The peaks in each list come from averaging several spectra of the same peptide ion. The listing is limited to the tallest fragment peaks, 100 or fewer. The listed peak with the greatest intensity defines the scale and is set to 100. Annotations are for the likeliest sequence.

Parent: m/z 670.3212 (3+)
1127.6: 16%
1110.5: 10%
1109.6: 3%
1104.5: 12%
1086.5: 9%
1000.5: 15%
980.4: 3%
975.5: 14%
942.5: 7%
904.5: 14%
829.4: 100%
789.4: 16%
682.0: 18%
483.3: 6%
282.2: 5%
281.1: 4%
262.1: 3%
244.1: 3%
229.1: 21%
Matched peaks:
y8: 789.4
y9: 904.5
y10: 975.5
y11: 1104.5
y13++: 682.0
b2: 229.1
y11-H2O: 1086.5
Candidate: EVLSSMEEEADKLSGSAAR
Confidence: 90%
Alternatives: nothing close
Modifications: none
Chemical formula: C81H137N23O34S
Calculated mass: 2007.9419 Da
Intensity explained: 37%

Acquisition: The sample under study is from Zea mays. The technique used to fragment the peptides was HCD. MS2 resolution: low (0.5 m/z tolerance).